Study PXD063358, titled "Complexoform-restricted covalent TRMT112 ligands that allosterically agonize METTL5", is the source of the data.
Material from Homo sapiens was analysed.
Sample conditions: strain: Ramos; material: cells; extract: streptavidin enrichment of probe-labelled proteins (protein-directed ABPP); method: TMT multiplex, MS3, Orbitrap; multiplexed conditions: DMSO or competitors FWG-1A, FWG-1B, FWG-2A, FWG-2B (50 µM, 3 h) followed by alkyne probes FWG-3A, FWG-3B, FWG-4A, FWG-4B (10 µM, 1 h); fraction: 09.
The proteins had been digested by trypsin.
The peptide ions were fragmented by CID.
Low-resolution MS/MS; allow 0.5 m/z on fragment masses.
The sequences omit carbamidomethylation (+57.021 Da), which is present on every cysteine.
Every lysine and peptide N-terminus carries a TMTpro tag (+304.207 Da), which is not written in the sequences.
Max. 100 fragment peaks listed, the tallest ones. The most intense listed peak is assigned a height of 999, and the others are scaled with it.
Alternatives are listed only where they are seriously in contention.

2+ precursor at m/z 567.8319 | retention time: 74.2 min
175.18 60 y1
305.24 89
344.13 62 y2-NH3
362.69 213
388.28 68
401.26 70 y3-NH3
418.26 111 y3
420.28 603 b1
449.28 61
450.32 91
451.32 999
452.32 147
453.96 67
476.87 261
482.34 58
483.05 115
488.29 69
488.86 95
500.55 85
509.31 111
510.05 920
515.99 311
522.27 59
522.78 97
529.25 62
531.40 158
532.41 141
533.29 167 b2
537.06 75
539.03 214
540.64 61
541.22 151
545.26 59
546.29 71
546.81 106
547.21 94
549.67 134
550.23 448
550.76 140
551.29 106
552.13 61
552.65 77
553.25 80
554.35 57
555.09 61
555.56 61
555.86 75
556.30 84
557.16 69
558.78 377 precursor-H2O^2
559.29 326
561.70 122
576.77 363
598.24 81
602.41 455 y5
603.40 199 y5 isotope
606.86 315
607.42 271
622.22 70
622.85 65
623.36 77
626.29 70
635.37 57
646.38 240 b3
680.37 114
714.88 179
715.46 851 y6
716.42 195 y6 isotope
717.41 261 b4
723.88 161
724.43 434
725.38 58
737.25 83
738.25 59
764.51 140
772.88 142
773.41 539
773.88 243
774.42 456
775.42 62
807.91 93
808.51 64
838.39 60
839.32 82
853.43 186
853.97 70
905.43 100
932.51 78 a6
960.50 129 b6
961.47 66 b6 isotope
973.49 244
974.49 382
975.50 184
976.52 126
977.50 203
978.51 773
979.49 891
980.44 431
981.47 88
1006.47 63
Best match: DLLAGWR [99%]
Modifications: only the fixed ones; Chemical formula: C46[13C]7H84N12[15N]2O13; Calculated mass: 1133.6518 Da; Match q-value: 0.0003; Source protein: tRNA (guanosine(18)-2'-O)-methyltransferase TARBP1 (TARBP1, Q13395); Residues: 127-133; Protein's organism: Homo sapiens; Measured neutral mass: 1133.649 Da